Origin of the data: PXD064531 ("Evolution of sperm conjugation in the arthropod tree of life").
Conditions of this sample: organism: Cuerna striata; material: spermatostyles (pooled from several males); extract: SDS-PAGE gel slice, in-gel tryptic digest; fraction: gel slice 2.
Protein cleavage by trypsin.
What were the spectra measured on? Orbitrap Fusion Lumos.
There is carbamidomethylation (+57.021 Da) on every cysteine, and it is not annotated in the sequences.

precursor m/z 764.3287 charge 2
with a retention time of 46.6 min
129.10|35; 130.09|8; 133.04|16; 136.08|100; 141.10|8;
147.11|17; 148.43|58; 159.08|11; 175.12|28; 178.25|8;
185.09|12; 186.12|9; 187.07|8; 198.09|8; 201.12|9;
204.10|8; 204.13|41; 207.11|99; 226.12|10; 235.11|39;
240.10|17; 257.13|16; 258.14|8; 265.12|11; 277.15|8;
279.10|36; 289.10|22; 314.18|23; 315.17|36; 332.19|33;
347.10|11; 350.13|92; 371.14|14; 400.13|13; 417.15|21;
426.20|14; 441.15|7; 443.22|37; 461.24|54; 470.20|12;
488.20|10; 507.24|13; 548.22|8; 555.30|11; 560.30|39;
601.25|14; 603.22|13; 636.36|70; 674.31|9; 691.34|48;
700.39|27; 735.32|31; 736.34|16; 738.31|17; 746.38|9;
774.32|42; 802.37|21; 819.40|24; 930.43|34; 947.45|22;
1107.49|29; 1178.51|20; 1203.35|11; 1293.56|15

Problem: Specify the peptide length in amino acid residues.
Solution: Residues: 13.

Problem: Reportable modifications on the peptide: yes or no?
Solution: Negative.

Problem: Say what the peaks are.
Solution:
* 147.11 = y(1) +K
* 204.13 = y(2) +G
* 332.19 = y(3) +Q
* 461.24 = y(4) +E
* 560.30 = y(5) +V
* 691.34 = y(6) +M
* 819.40 = y(7) +Q
* 947.45 = y(8) +Q
* 1107.49 = y(9) +C
* 1178.51 = y(10) +A
* 1293.56 = y(11) +D
* 235.11 = b(2) +AY
* 350.13 = b(3) +D
* 129.10 = y(1)-H2O
* 130.09 = y(1)-NH3
* 186.12 = y(2)-H2O
* 314.18 = y(3)-H2O
* 315.17 = y(3)-NH3
* 443.22 = y(4)-H2O
* 674.31 = y(6)-NH3
* 802.37 = y(7)-NH3
* 930.43 = y(8)-NH3
* 207.11 = a(2)
* 159.08 = int. DA-CO
* 187.07 = int. DA
* 257.13 = int. QQ
* 279.10 = int. YD
* 289.10 = int. CQ
* 347.10 = int. DAC
* 417.15 = int. CQQ
* 133.04 = imm. C(cam)
* 136.08 = imm. Y

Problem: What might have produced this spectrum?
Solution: AYDACQQMVEQGK 0.99